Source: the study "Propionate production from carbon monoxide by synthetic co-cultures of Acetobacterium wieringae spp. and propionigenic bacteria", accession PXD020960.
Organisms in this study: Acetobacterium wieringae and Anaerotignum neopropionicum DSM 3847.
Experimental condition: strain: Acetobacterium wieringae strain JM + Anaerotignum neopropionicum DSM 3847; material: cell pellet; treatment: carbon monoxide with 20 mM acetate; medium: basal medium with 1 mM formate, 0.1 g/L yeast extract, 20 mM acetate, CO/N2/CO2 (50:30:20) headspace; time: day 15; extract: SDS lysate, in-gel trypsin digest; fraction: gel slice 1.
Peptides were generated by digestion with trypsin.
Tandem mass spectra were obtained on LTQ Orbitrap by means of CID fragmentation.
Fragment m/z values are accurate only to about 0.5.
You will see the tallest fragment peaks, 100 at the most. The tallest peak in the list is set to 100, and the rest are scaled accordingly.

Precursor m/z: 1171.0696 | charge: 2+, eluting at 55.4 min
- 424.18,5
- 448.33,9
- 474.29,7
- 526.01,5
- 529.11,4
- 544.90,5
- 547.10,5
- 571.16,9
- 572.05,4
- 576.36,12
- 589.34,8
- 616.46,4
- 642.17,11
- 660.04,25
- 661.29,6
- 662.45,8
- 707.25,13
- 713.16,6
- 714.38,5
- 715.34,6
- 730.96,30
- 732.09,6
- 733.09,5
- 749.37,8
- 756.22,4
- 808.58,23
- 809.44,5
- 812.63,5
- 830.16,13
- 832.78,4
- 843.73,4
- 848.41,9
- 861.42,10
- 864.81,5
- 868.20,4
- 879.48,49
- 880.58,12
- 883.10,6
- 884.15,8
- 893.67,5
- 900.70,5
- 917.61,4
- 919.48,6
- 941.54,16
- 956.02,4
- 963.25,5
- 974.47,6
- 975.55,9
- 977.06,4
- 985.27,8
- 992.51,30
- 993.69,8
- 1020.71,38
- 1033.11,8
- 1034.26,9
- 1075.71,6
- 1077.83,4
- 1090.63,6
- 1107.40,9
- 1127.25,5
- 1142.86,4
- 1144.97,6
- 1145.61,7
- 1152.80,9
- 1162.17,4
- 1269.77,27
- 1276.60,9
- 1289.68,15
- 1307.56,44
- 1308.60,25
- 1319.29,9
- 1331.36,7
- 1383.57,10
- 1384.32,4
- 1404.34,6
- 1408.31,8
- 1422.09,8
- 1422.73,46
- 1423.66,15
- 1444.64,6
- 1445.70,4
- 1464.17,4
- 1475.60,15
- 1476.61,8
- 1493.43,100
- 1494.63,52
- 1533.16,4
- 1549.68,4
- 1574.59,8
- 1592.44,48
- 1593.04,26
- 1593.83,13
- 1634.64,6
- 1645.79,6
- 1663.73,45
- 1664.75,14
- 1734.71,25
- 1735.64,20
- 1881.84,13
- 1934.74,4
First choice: SVDASFAAVADEWIATMKDGEK
ID confidence: strong
Modifications: none; Molecular formula: C102H157N25O36S; Matched intensity: 65%; Protein: Pyruvate:ferredoxin oxidoreductase (nifJ_3, A0A136WEC6); Protein's organism: Anaerotignum neopropionicum; Order taken from the database: S1-D3, A4-S5, E12-W13, A15-T16, D19-K22
Peak identities: 448.33 [y(4)], 576.36 [y(5)], 589.34 [b(6)-H2O], 660.04 [b(7)-H2O], 707.25 [y(6)], 749.37 [b(8)], 830.16 [b(9)-H2O], 848.41 [b(9)], 861.42 [y(8)-H2O], 879.48 [y(8)], 880.58 [y(8) 13C], 919.48 [b(10)], 941.54 [y(17) 2+], 974.47 [y(9)-H2O], 975.55 [y(9)-NH3], 992.51 [y(9)], 993.69 [y(9) 13C], 1020.71 [y(19) 2+], 1034.26 [b(11)], 1162.17 [precursor-H2O 2+], 1289.68 [y(11)-H2O], 1307.56 [y(11)], 1308.60 [y(11) 13C], 1422.73 [y(12)], 1423.66 [y(12) 13C], 1444.64 [b(14)-H2O], 1445.70 [b(14)-H2O 13C], 1475.60 [y(13)-H2O], 1476.61 [y(13)-H2O 13C], 1493.43 [y(13)], 1494.63 [y(13) 13C], 1574.59 [y(14)-H2O], 1592.44 [y(14)], 1634.64 [b(16)], 1645.79 [y(15)-H2O], 1663.73 [y(15)], 1664.75 [y(15) 13C], 1734.71 [y(16)], 1735.64 [y(16) 13C], 1881.84 [y(17)]